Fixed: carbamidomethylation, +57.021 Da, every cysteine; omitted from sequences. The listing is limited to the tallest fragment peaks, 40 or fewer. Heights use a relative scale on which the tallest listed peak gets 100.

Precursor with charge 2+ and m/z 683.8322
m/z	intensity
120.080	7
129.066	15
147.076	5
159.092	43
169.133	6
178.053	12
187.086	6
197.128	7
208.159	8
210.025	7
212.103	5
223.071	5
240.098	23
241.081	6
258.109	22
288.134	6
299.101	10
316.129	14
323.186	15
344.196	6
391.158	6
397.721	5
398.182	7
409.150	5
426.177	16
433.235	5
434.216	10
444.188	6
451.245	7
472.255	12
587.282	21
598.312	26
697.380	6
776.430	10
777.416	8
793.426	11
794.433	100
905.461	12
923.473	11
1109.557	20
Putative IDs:
1. EQWEPVFQDGK[Label:2H(4)] (prob. 0.99)
Modifications: a SILAC label on K11
Molecular formula: C62H83[2H]4N15O20
Explained intensity: 82%
Interpreted peaks:
120.080	7	imm(F)
129.066	15	?
147.076	5	?
159.092	43	imm(W)
169.133	6	PV-CO internal
178.053	12	?
187.086	6	?
197.128	7	PV internal
208.159	8	y2
210.025	7	?
212.103	5	?
223.071	5	?
240.098	23	b2-H2O
241.081	6	b2-NH3
258.109	22	b2
288.134	6	WE-CO internal
299.101	10	?
316.129	14	WE internal
323.186	15	y3
344.196	6	PVF internal
391.158	6	FQD internal
397.721	5	y7^2+
398.182	7	?
409.150	5	?
426.177	16	b3-H2O
433.235	5	y4-H2O
434.216	10	y4-NH3
444.188	6	b3
451.245	7	y4
472.255	12	PVFQ internal
587.282	21	PVFQD internal
598.312	26	y5
697.380	6	y6
776.430	10	y7-H2O
777.416	8	?
793.426	11	?
794.433	100	y7
905.461	12	y8-H2O
923.473	11	y8
1109.557	20	y9

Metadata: Digestion was done with trypsin. Peptides were fragmented with HCD and the spectra were recorded on Orbitrap Fusion.